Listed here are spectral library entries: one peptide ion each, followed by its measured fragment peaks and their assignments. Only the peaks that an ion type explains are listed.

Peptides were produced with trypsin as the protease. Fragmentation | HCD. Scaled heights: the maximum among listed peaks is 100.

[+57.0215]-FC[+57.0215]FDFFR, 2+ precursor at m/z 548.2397
<peaks>
• '120.081','40' (immonium F)
• '133.043','7' (immonium C(cam))
• '158.092','3' (y1-NH3)
• '175.119','11' (y1)
• '177.102','100' (a1)
• '263.105','3' (internal-FD)
• '305.161','4' (y2-NH3)
• '322.186','4' (y2)
• '337.130','3' (a2)
• '365.127','2' (b2)
• '410.170','3' (internal-FDF)
• '423.133','4' (internal-C[+57.0215]FD)
• '452.229','2' (y3-NH3)
• '469.255','18' (y3)
• '584.281','12' (y4)
• '731.350','29' (y5)
• '891.380','23' (y6)
</peaks>
Conf.: 0.90